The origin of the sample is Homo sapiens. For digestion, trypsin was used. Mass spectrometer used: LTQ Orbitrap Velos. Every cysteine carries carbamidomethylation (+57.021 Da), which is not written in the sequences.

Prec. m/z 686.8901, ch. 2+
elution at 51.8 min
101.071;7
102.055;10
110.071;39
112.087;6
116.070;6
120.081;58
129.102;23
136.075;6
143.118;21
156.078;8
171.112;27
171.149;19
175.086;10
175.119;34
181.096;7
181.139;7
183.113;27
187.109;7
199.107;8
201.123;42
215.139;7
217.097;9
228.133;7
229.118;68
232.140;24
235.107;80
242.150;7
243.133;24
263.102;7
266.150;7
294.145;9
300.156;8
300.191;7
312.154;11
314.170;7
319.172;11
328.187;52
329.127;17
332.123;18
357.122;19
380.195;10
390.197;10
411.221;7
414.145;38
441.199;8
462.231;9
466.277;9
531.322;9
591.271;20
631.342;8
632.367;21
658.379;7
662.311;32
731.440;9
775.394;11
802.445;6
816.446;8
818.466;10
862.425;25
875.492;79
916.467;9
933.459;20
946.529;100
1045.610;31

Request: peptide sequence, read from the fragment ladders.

The neutral mass of the precursor (m/z 686.8901, 2+) is 1371.766 Da.

y series (read from the C-terminus; start 19.018, water plus a proton):
y1 175.119: +156.101 = R
y2 232.140: +57.021 = G
y3 319.172: +87.032 = S
y5 531.322: +212.150 = a mass that would fit L/I + V
y6 632.367: +101.045 = T
y7 731.440: +99.073 = V
y8 818.466: +87.026 = S
y9 875.492: +57.026 = G
y10 946.529: +71.037 = A
y11 1045.610: +99.081 = V
End of the y ladder to MH+: 327.16 = an unresolved gap

The b series is read from the N-terminus and starts from a proton (1.007):
b2 229.118: +228.111 = a mass that would fit D + L/I, or E + V, or M + P
b3 328.187: +99.069 = V

Partial sequence: [228.111]VVAGSVT[212.150]SGR.

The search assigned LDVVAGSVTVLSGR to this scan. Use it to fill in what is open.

228.111 = LD (calculated 228.111)
212.150 = VL (calculated 212.152)
The whole peptide comes to 1371.772 Da, against 1371.766 measured.

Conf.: firm
Assignments: 175.119 is y_1 | 232.140 is y_2 | 319.172 is y_3 | 531.322 is y_5 | 632.367 is y_6 | 731.440 is y_7 | 818.466 is y_8 | 875.492 is y_9 | 946.529 is y_10 | 1045.610 is y_11 | 229.118 is b_2 | 328.187 is b_3 | 201.123 is a_2 | 300.191 is a_3 | 228.133 is int. VAG | 314.170 is int. DVV | 112.087 is imm. R-NH3